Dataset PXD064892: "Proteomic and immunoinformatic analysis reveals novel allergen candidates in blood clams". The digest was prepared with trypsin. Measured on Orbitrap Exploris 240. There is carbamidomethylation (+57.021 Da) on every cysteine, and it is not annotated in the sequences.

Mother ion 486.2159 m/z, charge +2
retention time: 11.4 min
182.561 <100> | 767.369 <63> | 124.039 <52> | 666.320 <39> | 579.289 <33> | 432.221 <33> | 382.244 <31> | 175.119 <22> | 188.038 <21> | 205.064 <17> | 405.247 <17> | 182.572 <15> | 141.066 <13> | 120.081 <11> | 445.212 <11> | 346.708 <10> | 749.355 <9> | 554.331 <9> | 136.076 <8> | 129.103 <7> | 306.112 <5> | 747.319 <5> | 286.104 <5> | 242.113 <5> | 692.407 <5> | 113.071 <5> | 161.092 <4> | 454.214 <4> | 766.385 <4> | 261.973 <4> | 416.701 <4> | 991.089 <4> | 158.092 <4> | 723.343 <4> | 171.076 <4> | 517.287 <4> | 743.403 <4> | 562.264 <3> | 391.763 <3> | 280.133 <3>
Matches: {"GM[Oxidation]TSFGAQ[Deamidated]R": 0.95}
Monoisotopic mass: 970.4178 Da | Matched intensity: 43% | Observed mass: 970.417 Da
Fragment matches: imm. F at 120.08, b2-CH4SO at 141.07, y1-NH3 at 158.09, y1 at 175.12, b2 at 205.06, b3-CH4SO at 242.11, b3 at 306.11, y4 at 432.22, precursor-CH4SO++ at 454.21, y5-NH3 at 562.26, y5 at 579.29, y6 at 666.32, y7-H2O at 749.36, y7 at 767.37